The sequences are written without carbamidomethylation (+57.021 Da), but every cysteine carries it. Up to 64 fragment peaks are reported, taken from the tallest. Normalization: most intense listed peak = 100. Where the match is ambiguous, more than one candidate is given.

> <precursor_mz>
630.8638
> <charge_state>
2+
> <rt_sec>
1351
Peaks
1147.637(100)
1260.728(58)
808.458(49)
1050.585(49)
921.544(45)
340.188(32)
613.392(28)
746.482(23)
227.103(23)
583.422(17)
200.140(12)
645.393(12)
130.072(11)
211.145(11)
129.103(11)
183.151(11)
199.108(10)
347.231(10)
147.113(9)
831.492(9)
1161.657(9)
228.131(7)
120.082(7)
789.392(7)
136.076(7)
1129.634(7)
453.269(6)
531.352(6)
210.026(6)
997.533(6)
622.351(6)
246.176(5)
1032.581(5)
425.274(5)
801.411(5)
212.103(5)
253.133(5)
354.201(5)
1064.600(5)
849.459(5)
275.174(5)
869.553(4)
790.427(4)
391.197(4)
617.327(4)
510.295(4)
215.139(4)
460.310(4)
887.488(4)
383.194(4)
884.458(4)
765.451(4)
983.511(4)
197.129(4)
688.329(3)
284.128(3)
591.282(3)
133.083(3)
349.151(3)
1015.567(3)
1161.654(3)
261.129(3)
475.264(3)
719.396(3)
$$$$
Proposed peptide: LPEIYNALTVK
Confidence in the match: 99%
PTMs: none | Chemical formula: C59H97N13O17 | Explained intensity: 68% | Cleavages seen: 9 of 10 | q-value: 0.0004 | Source protein: ATP synthase subunit beta (atpD, Q6HAY0) | Species: Bacillus thuringiensis | Neutral mass: 1259.713 Da | Order not fixed by the main ion series: T9-V10
Peak labels: y1 147.113; y3 347.231; y4 460.310; y5 531.352; y6 645.393; y7 808.458; y8 921.544; y9 1050.585; y10 1147.637; b2 211.145; b3 340.188; b4 453.269; b7 801.411; y1-H2O 129.103; y9-H2O 1032.581; y10-H2O 1129.634; b9-H2O 997.533; a2 183.151; a4 425.274; precursor-NH3^2+ 622.351; precursor 1260.728; LT-H2O internal 197.129; PE-CO internal 199.108; LT internal 215.139; PE internal 227.103; YNA internal 349.151; IYN internal 391.197; PEIYNA internal 688.329; imm. Y 136.076

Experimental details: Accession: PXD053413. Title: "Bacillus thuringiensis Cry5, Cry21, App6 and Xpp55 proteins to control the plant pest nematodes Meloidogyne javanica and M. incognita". In terms of species, the sample is from Bacillus thuringiensis. Cleaved with trypsin. The instrument used was TripleTOF 6600.